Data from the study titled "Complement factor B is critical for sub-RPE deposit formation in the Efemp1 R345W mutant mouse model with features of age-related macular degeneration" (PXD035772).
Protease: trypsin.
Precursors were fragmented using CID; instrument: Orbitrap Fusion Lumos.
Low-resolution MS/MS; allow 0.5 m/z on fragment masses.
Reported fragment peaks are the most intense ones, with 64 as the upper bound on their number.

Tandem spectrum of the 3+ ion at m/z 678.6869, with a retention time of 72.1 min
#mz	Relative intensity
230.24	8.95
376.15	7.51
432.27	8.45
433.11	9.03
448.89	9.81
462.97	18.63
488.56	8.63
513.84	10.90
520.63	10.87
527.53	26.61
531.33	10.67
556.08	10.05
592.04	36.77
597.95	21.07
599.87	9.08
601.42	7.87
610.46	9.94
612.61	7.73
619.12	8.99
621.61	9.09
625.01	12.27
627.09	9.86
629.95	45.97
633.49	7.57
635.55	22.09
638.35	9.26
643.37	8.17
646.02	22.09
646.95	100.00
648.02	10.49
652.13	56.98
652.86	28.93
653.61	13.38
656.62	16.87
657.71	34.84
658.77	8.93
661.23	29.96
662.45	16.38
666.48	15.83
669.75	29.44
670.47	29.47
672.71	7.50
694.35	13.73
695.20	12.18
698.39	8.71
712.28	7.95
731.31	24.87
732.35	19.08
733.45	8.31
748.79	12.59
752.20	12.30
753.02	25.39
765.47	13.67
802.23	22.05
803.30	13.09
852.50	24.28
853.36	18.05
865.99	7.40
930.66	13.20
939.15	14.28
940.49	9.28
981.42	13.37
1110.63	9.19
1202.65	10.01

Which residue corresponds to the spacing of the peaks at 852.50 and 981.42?
Peak-to-peak difference 128.92; matches glutamate (E), residue mass 129.04.

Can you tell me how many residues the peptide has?
Residue count: 17.

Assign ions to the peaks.
y4 (432.27), y5 +V (531.33), y6 +Y (694.35), y7 +A (765.47), y8 +S (852.50), y9 +E (981.42), y10 +E (1110.63), b5 (698.39), b7(2+) +PE (462.97), b8(2+) +E (527.53), b9(2+) +E (592.04), b10(2+) +S (635.55), b13(2+) +AYV (802.23), b15(2+) +AG (865.99), b16(2+) +E (930.66), b4-17 (610.46), prec-18(3+) (672.71)

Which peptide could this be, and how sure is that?
[+229.1629]-RLGAAPEEESAYVAGER (near certain, 99%)

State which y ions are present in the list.
y4, y5, y6, y7, y8, y9 and y10.

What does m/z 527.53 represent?
m/z 527.53 is assigned as b8(2+), that is, the first 8 residues (RLGAAPEE), charge 2+.